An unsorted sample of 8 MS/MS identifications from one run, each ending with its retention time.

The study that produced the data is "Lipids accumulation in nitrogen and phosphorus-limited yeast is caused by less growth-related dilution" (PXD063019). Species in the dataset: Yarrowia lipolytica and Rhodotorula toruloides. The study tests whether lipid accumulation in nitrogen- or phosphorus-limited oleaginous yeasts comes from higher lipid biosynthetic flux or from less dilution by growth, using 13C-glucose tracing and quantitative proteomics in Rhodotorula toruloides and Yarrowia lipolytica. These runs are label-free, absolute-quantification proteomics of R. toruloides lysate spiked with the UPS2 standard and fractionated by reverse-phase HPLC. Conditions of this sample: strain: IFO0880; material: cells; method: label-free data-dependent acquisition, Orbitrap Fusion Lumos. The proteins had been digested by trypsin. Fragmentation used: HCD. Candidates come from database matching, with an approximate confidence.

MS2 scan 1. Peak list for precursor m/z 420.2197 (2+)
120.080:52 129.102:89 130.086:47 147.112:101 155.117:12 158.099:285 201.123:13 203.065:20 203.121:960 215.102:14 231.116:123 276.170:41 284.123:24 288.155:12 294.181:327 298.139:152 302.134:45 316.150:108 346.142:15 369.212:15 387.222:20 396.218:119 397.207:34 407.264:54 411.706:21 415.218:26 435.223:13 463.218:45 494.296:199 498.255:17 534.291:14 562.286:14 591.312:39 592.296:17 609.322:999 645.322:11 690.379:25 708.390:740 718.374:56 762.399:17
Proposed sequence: MVDSLFK (confidence 0.99)
Matched peaks:
immonium F: 120.08
y1-H2O: 129.10
y1-NH3: 130.09
y1: 147.11
internal-SL: 201.12
internal-DS: 203.07
a2: 203.12
internal-VD: 215.10
b2: 231.12
y2-H2O: 276.17
internal-VDS-H2O: 284.12
y2: 294.18
internal-DSL-H2O: 298.14
internal-VDS: 302.13
internal-DSL: 316.15
b3: 346.14
y3: 407.26
precursor-NH3++: 411.71
internal-VDSL: 415.22
internal-DSLF: 463.22
y4: 494.30
y5-H2O: 591.31
y5-NH3: 592.30
y5: 609.32
y6-H2O: 690.38
y6: 708.39
Elution time: 52.0 minutes

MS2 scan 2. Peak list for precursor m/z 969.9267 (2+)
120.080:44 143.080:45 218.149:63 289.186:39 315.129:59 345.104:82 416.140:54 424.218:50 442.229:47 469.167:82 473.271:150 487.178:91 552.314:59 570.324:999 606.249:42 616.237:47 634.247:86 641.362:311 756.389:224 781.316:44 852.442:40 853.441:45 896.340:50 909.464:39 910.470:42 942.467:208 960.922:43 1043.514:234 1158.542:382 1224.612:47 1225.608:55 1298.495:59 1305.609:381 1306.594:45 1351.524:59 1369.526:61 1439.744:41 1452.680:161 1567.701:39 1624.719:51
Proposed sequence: AAGDGDFFDTWDAPPSAAK (confidence 0.99)
Matched peaks:
immonium F: 120.08
b2: 143.08
y2: 218.15
y3: 289.19
b4: 315.13
internal-GDGD: 345.10
internal-PPSAA: 424.22
b6-H2O: 469.17
y5: 473.27
b6: 487.18
y6-H2O: 552.31
y6: 570.32
a7: 606.25
b7-H2O: 616.24
b7: 634.25
y7: 641.36
y8: 756.39
b8: 781.32
b9: 896.34
y9: 942.47
precursor-H2O++: 960.92
y10: 1043.51
y11: 1158.54
b12: 1298.50
y12: 1305.61
b13-H2O: 1351.52
b13: 1369.53
y13: 1452.68
y14: 1567.70
y15: 1624.72
Elution time: 71.3 minutes

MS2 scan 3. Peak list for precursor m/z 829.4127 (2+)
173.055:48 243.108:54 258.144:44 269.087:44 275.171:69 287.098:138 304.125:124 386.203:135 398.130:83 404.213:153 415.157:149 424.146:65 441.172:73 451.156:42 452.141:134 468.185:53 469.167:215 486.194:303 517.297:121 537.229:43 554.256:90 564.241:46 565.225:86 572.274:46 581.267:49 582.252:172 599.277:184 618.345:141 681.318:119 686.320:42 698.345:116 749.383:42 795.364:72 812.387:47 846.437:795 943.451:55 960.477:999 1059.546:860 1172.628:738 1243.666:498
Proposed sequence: DGNQALVNPMTIEQK (confidence 0.99)
Matched peaks:
b2: 173.06
internal-NQ: 243.11
y2-NH3: 258.14
b3-H2O: 269.09
y2: 275.17
b3: 287.10
y3-H2O: 386.20
b4-NH3: 398.13
y3: 404.21
b4: 415.16
b5-H2O: 468.19
b5-NH3: 469.17
b5: 486.19
y4: 517.30
internal-PMTIE: 572.27
b6-H2O: 581.27
b6-NH3: 582.25
b6: 599.28
y5: 618.35
b7-NH3: 681.32
b7: 698.35
y6: 749.38
b8-NH3: 795.36
b8: 812.39
y7: 846.44
y8-NH3: 943.45
y8: 960.48
y9: 1059.55
y10: 1172.63
y11: 1243.67
Elution time: 59.0 minutes

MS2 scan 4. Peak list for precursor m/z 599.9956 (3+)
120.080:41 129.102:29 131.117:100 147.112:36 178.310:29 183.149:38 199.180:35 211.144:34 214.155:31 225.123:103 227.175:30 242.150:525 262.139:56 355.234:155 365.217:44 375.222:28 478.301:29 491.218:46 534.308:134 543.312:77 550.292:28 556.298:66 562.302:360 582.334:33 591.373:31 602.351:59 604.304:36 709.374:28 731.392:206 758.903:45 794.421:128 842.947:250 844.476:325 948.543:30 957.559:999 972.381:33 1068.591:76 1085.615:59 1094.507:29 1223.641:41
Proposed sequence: IPAVGHSSTDELLIAFK (confidence 0.99)
Matched peaks:
immonium F: 120.08
y1-H2O: 129.10
y1: 147.11
a2: 183.15
b2: 211.14
y3: 365.22
y4: 478.30
y16+++: 562.30
b12++: 604.30
y13++: 709.37
b8-H2O: 731.39
y14++: 758.90
y15++: 794.42
y16++: 842.95
y8: 948.54
b11: 1094.51
y11: 1223.64
Another precursor seems to contribute: IQLIENLLDK (2+), giving b2 242.15, y2 262.14, b3 355.23, y3 375.22, y5 602.35, y7 844.48, y8 957.56, y9 1085.62
Elution time: 83.0 minutes

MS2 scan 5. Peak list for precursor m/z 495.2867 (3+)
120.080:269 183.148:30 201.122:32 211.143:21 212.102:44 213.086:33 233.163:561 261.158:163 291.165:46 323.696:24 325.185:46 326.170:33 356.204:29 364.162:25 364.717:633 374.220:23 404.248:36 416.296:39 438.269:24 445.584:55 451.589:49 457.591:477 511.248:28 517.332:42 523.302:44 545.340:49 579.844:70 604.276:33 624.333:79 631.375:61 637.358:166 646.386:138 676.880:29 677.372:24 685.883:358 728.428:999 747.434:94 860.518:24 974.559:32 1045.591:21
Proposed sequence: LPDLANLTTEIRK (confidence 0.99)
Matched peaks:
a2: 183.15
b2: 211.14
y5++: 323.70
b3: 326.17
y6++: 374.22
y3: 416.30
y12+++: 457.59
internal-PDLAN: 511.25
y9++: 523.30
y4: 545.34
y10++: 579.84
b6: 624.33
y11++: 637.36
y5: 646.39
y12-H2O++: 676.88
y12-NH3++: 677.37
y12++: 685.88
y6: 747.43
y7: 860.52
y8: 974.56
y9: 1045.59
Elution time: 67.3 minutes

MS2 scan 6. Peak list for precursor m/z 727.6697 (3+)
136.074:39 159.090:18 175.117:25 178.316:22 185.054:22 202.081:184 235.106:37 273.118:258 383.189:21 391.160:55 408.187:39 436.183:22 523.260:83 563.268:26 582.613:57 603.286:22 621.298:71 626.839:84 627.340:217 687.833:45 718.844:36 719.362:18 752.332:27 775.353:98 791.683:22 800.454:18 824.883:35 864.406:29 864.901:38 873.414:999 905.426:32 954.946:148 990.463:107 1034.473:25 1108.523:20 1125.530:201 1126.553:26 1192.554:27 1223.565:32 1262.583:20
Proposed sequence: SNAYPVGETHPYLNDNAYR (confidence 0.99)
Matched peaks:
immonium Y: 136.07
y1: 175.12
b2-NH3: 185.05
b2: 202.08
internal-AY: 235.11
b3: 273.12
internal-PVGE: 383.19
a4: 408.19
b4: 436.18
y4: 523.26
y9++: 563.27
internal-PVGETH: 621.30
y6: 752.33
y13++: 775.35
y14++: 824.88
y15-H2O++: 864.41
y15-NH3++: 864.90
y15++: 873.41
y16++: 954.95
y17++: 990.46
y9: 1125.53
y10: 1262.58
Elution time: 44.2 minutes

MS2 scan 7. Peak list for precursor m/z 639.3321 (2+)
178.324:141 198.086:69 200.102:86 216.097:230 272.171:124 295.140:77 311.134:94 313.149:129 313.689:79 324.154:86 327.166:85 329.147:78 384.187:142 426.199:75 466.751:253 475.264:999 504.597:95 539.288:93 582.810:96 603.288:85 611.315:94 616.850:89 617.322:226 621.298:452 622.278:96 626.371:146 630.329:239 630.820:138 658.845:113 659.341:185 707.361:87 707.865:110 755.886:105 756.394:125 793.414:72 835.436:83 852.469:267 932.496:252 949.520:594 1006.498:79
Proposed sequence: [+42.0106]-ASQPPETPRPR (confidence 0.99)
Matched peaks:
internal-SQ-H2O: 198.09
internal-SQ: 216.10
y2: 272.17
internal-SQP-H2O: 295.14
b3-H2O: 311.13
internal-SQP: 313.15
y5++: 313.69
internal-PPE: 324.15
b3: 329.15
b4: 426.20
y8-NH3++: 466.75
y8++: 475.26
y9++: 539.29
y10++: 582.81
y5: 626.37
precursor-H2O++: 630.33
precursor-NH3++: 630.82
y7-NH3: 835.44
y7: 852.47
y8-NH3: 932.50
y8: 949.52
b9: 1006.50
Elution time: 25.9 minutes

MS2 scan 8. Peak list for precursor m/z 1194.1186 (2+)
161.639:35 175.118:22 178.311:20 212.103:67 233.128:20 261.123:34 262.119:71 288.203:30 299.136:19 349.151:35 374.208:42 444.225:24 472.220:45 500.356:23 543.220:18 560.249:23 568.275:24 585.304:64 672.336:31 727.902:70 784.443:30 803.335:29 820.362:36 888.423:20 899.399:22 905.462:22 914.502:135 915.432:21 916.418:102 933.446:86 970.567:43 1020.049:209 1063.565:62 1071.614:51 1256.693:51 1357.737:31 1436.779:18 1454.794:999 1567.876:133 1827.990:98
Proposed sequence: NFSPNPYLPTGQTGGQEVLVLR (confidence 0.99)
Matched peaks:
y1: 175.12
internal-PN: 212.10
internal-PY-CO: 233.13
internal-PY: 261.12
b2: 262.12
y2: 288.20
internal-SPN: 299.14
b3: 349.15
internal-PYL: 374.21
internal-PNPY: 472.22
y4: 500.36
b5-NH3: 543.22
b5: 560.25
internal-PNPYL: 585.30
y14++: 727.90
y15++: 784.44
b7-NH3: 803.34
b7: 820.36
y17++: 914.50
b8-H2O: 915.43
b8-NH3: 916.42
b8: 933.45
y9: 970.57
y19++: 1020.05
y20++: 1063.57
y10: 1071.61
y12: 1256.69
y13: 1357.74
y14-H2O: 1436.78
y14: 1454.79
y15: 1567.88
y17: 1827.99
Elution time: 76.6 minutes